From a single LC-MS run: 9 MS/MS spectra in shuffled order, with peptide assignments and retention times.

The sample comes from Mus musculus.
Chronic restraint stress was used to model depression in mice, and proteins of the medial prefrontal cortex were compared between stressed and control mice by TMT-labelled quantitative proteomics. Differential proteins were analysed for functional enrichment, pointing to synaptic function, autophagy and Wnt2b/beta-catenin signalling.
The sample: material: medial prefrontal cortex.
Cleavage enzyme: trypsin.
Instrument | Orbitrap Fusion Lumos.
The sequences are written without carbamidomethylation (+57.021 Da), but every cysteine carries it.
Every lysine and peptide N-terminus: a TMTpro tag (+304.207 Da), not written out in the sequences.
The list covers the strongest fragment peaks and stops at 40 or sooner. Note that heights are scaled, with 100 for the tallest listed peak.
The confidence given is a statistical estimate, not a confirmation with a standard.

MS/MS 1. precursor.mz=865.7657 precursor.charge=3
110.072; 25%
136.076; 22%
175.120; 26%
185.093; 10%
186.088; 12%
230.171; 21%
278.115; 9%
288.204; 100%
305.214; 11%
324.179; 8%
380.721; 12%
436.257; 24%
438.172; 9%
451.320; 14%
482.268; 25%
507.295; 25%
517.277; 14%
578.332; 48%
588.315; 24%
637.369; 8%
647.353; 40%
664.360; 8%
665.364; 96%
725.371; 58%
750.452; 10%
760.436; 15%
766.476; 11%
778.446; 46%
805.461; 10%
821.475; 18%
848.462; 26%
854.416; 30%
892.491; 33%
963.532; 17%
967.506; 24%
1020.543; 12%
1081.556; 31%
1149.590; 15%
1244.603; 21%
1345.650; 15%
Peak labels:
* 175.120 = y1 +R
* 288.204 = y2 +L
* 517.277 = y4 +ND
* 588.315 = y5 +A
* 725.371 = y6 +H
* 854.416 = y7 +E
* 967.506 = y8 +L
* 1081.556 = y9 +N
* 1244.603 = y10 +Y
* 1345.650 = y11 +T
* 436.257 = b1 +M
* 507.295 = b2 +A
* 578.332 = b3 +A
* 665.364 = b4 +S
* 778.446 = b5 +L
* 892.491 = b6 +N
* 963.532 = b7 +A
* 1020.543 = b8 +G
* 1149.590 = b9 +E
* 647.353 = b4-H2O
* 760.436 = b5-H2O
* 637.369 = a4
* 750.452 = a5
* 186.088 = internal NA
* 278.115 = internal YN
* 438.172 = internal HAND
* 110.072 = imm. H
* 136.076 = imm. Y
* 305.214 = cleaved tag
Candidate peptides:
1. MAASLNAGETTYNLEHANDLR | very strong
RT: 39.0 min

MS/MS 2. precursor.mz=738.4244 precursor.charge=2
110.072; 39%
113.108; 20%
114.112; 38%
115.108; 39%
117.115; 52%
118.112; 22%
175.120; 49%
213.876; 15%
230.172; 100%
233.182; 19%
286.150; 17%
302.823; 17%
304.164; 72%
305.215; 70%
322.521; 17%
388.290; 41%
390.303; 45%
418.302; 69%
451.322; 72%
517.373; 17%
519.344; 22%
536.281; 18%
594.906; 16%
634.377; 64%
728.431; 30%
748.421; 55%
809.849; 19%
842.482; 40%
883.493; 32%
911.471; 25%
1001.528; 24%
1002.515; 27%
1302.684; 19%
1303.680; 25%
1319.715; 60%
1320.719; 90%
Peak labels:
* 451.322 = y1 +K
* 728.431 = y3 +YN
* 842.482 = y4 +N
* 418.302 = b1 +L
* 519.344 = b2 +T
* 634.377 = b3 +D
* 748.421 = b4 +N
* 390.303 = a1
* 305.215 = cleaved tag
Candidate peptides:
1. LTDNYNK | very strong
RT: 29.2 min

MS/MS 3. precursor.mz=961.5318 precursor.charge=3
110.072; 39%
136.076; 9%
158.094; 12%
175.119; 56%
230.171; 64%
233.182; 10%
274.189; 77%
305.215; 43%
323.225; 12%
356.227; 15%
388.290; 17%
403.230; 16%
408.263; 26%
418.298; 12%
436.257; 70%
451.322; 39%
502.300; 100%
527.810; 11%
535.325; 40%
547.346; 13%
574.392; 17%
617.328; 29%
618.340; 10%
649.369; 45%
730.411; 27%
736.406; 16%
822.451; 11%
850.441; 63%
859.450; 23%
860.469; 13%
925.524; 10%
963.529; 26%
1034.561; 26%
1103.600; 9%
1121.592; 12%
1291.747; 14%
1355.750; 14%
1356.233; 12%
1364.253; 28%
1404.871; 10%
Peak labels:
* 175.119 = y1 +R
* 274.189 = y2 +V
* 403.230 = y3 +E
* 502.300 = y4 +V
* 617.328 = y5 +D
* 730.411 = y6 +I
* 859.450 = y7 +E
* 1291.747 = y8 +K
* 436.257 = b1 +M
* 535.325 = b2 +V
* 649.369 = b3 +N
* 736.406 = b4 +S
* 850.441 = b5 +N
* 963.529 = b6 +L
* 1034.561 = b7 +A
* 1121.592 = b8 +S
* 158.094 = y1-NH3
* 1103.600 = b8-H2O
* 408.263 = a1
* 822.451 = a5
* 305.215 = cleaved tag
Candidate peptides:
1. MVNSNLASVEELKEIDVEVR | very strong
RT: 48.9 min

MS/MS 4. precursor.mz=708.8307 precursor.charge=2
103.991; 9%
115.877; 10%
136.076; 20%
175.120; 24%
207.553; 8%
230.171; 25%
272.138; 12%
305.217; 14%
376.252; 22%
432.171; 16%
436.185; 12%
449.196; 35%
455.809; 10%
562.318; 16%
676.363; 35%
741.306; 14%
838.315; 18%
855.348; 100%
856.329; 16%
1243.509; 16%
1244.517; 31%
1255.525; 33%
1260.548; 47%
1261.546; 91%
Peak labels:
* 175.120 = y1 +R
* 449.196 = y3 +CN
* 741.306 = y5 +YE
* 855.348 = y6 +N
* 376.252 = b1 +A
* 562.318 = b3 +AD
* 676.363 = b4 +N
* 272.138 = y2-NH3
* 432.171 = y3-NH3
* 838.315 = y6-NH3
* 136.076 = imm. Y
* 305.217 = cleaved tag
Candidate peptides:
1. AADNYECNR | very strong
RT: 20.9 min

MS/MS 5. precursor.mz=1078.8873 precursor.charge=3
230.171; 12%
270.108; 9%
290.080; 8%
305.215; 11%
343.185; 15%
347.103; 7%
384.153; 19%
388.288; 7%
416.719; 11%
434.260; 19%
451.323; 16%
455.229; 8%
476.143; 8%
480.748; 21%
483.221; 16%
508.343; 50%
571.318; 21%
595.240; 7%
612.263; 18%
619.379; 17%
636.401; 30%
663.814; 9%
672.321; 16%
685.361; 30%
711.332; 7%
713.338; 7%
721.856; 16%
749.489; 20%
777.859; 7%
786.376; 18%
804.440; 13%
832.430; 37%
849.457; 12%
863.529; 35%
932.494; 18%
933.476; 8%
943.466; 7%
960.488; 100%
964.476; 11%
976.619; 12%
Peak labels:
* 451.323 = y1 +K
* 508.343 = y2 +G
* 636.401 = y3 +Q
* 749.489 = y4 +L
* 863.529 = y5 +N
* 976.619 = y6 +I
* 434.260 = b1 +E
* 571.318 = b2 +H
* 685.361 = b3 +N
* 343.185 = b3(2+)
* 832.430 = b4 +F
* 416.719 = b4(2+)
* 960.488 = b5 +Q
* 480.748 = b5(2+)
* 672.321 = b9(2+)
* 721.856 = b10(2+) +V
* 786.376 = b11(2+) +E
* 619.379 = y3-NH3
* 943.466 = b5-NH3
* 663.814 = b9-NH3(2+)
* 713.338 = b10-NH3(2+)
* 777.859 = b11-NH3(2+)
* 804.440 = a4
* 932.494 = a5
* 270.108 = internal PGD
* 290.080 = internal CE
* 347.103 = internal CEG
* 384.153 = internal PGDN
* 476.143 = internal CEGE
* 483.221 = internal PGDNV
* 612.263 = internal PGDNVE
* 305.215 = cleaved tag
Candidate peptides:
1. EHNFQPGDNVEVCEGELINLQGK | very strong
RT: 42.2 min

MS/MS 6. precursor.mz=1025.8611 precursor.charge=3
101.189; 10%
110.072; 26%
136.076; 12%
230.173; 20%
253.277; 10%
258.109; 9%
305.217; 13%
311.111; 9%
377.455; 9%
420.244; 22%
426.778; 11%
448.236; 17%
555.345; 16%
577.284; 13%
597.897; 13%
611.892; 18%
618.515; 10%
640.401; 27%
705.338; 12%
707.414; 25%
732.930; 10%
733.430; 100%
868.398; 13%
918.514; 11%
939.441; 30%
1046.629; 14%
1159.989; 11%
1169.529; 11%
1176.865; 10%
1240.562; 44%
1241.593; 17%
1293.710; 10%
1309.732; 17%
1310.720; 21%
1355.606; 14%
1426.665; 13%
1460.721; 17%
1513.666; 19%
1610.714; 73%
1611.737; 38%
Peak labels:
* 448.236 = y3 +LCR
* 577.284 = y4 +E
* 705.338 = y5 +Q
* 868.398 = y6 +Y
* 939.441 = y7 +A
* 1169.529 = y9 +TE
* 1240.562 = y10 +A
* 1355.606 = y11 +D
* 1513.666 = y13 +SA
* 1610.714 = y14 +P
* 420.244 = b1 +D
* 426.778 = b2(2+) +K
* 555.345 = b5(2+) +LSG
* 611.892 = b6(2+) +L
* 640.401 = b7(2+) +G
* 733.430 = b9(2+) +AD
* 918.514 = b13(2+)
* 258.109 = internal QE
* 136.076 = imm. Y
* 305.217 = cleaved tag
Candidate peptides:
1. DKLSGLGADPSADATEAYQELCR | very strong
RT: 45.4 min

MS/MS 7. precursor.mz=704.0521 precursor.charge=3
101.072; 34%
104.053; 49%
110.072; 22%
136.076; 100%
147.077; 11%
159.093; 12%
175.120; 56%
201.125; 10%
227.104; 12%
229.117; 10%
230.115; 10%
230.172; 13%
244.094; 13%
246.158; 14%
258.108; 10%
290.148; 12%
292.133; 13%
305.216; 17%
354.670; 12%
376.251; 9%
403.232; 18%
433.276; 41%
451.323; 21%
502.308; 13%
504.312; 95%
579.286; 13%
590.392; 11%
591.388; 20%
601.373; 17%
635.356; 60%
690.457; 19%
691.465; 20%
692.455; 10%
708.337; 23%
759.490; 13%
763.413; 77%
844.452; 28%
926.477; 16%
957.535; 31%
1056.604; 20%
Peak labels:
* 175.120 = y1 +R
* 290.148 = y2 +D
* 403.232 = y3 +I
* 502.308 = y4 +V
* 601.373 = y5 +V
* 844.452 = y7 +NE
* 957.535 = y8 +L
* 1056.604 = y9 +V
* 433.276 = b1 +Q
* 504.312 = b2 +A
* 635.356 = b3 +M
* 763.413 = b4 +Q
* 926.477 = b5 +Y
* 244.094 = internal NE
* 292.133 = internal QY
* 101.072 = imm. Q
* 104.053 = imm. M
* 136.076 = imm. Y
* 305.216 = cleaved tag
Candidate peptides:
1. QAMQYQVLNEVVIDR | very strong
RT: 46.8 min

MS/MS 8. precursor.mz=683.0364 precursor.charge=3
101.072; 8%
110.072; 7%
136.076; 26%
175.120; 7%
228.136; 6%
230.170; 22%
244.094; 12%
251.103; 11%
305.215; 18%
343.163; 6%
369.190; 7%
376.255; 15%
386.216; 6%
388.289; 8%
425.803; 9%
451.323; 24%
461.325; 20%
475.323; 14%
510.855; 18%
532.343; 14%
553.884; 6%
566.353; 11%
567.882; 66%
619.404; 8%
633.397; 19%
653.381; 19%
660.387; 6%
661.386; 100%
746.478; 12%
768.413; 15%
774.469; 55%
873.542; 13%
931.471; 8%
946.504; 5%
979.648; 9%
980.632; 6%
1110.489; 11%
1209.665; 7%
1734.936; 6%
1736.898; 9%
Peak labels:
* 451.323 = y1 +K
* 566.353 = y2 +D
* 653.381 = y3 +S
* 768.413 = y4 +D
* 931.471 = y5 +Y
* 376.255 = b1 +A
* 475.323 = b2 +V
* 532.343 = b3 +G
* 661.386 = b4 +E
* 774.469 = b5 +I
* 873.542 = b6 +V
* 633.397 = a4
* 746.478 = a5
* 228.136 = internal VQ
* 244.094 = internal QD
* 343.163 = internal VQD
* 101.072 = imm. Q
* 136.076 = imm. Y
* 305.215 = cleaved tag
Candidate peptides:
1. AVGEIVQDYDSDK | very strong
RT: 42.3 min

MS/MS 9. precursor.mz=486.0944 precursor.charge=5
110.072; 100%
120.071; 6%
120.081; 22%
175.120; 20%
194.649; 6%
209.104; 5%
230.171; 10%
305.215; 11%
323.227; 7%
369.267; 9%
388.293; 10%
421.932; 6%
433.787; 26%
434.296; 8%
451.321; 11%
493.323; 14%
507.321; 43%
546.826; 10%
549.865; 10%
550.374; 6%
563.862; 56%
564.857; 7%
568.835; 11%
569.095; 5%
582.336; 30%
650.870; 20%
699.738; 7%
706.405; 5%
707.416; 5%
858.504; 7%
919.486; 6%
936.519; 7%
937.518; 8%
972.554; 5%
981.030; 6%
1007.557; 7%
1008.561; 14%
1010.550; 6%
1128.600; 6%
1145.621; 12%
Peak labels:
* 175.120 = y1 +R
* 546.826 = y6(2+)
* 582.336 = y7(2+) +A
* 650.870 = y8(2+) +H
* 707.416 = y9(2+) +L
* 369.267 = b1(2+) +K
* 433.787 = b2(2+) +E
* 507.321 = b3(2+) +F
* 563.862 = b4(2+) +L
* 421.932 = b5(3+) +H
* 209.104 = internal HA
* 110.072 = imm. H
* 120.081 = imm. F
* 305.215 = cleaved tag
Candidate peptides:
1. KEFLHAQEEVKR | very strong
RT: 26.9 min